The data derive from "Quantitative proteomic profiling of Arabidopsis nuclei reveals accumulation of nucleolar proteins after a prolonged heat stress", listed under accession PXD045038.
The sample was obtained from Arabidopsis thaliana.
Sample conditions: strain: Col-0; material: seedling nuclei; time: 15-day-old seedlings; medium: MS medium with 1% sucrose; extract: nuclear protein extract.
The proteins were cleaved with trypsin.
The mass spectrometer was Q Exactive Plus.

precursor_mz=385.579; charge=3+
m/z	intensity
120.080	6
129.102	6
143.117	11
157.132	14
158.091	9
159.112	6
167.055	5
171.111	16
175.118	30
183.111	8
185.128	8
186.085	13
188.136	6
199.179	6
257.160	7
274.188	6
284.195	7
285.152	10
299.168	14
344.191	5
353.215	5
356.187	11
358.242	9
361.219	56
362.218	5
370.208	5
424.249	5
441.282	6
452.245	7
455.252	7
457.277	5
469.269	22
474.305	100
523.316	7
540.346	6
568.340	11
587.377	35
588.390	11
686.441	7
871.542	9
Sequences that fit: {"VAIGQVLLSVR": 0.99}
Mods: none; Elemental formula: C52H95N15O14; Backbone bonds with an ion: 8 of 10; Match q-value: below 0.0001; Observed mass: 1153.715 Da
Identified fragments:
143.12 → a2
157.13 → internal-AI-CO
158.09 → y1-NH3
171.11 → b2
175.12 → y1
185.13 → internal-AI
186.09 → internal-GQ
257.16 → y2-NH3
274.19 → y2
284.20 → b3
299.17 → internal-IGQ
344.19 → y3-NH3
361.22 → y3
370.21 → internal-AIGQ
441.28 → a5
452.25 → b5-NH3
457.28 → y4-NH3
469.27 → b5
474.31 → y4
540.35 → a6
568.34 → b6
587.38 → y5
871.54 → y8